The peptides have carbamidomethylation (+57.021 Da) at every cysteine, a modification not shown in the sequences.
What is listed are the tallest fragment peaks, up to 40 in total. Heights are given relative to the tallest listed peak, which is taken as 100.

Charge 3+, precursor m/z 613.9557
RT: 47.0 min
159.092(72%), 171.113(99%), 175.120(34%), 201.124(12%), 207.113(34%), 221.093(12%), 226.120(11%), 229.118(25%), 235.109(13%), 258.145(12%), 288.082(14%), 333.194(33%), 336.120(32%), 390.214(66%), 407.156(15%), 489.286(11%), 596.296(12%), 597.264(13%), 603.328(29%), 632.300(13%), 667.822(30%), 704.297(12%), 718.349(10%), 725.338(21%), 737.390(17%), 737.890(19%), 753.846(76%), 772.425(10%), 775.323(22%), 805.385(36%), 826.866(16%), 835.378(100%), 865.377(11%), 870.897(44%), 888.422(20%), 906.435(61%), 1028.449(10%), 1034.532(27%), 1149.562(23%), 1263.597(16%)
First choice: VAYGDANDKTSDNVGWK (99%)
PTMs: none
Formula: C79H118N22O29
Calculated mass: 1838.8435 Da
Precursor mass error: +1.0 ppm
Explained intensity: 80%
Bonds covered: 15 of 16
Precursor neutral mass: 1838.845 Da
Order taken from the database: W16-K17
What each peak is:
159.092(72%) "imm. W", 171.113(99%) "b2", 175.120(34%) "unassigned", 201.124(12%) "unassigned", 207.113(34%) "AY-CO internal", 221.093(12%) "YG internal", 226.120(11%) "unassigned", 229.118(25%) "unassigned", 235.109(13%) "AY internal", 258.145(12%) "unassigned", 288.082(14%) "unassigned", 333.194(33%) "y2", 336.120(32%) "YGD internal", 390.214(66%) "y3", 407.156(15%) "AYGD internal", 489.286(11%) "y4", 596.296(12%) "unassigned", 597.264(13%) "unassigned", 603.328(29%) "y5", 632.300(13%) "y11(2+)", 667.822(30%) "y12(2+)", 704.297(12%) "unassigned", 718.349(10%) "y6", 725.338(21%) "y13(2+)", 737.390(17%) "unassigned", 737.890(19%) "unassigned", 753.846(76%) "y14(2+)", 772.425(10%) "unassigned", 775.323(22%) "unassigned", 805.385(36%) "y7", 826.866(16%) "y15-NH3(2+)", 835.378(100%) "y15(2+)", 865.377(11%) "unassigned", 870.897(44%) "y16(2+)", 888.422(20%) "y8-H2O", 906.435(61%) "y8", 1028.449(10%) "unassigned", 1034.532(27%) "y9", 1149.562(23%) "y10", 1263.597(16%) "y11"

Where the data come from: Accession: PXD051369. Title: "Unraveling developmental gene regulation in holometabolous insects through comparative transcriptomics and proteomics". Species of origin: Bombyx mori. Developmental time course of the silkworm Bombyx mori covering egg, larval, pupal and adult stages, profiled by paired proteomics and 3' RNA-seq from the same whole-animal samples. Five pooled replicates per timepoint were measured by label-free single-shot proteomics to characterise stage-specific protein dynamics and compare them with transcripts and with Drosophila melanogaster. Sample conditions: material: whole animal; time: pupa, day 3 post-pupation; stage: pupa. The digestion used trypsin. Mass spectrometer Orbitrap Exploris 480, fragmentation HCD.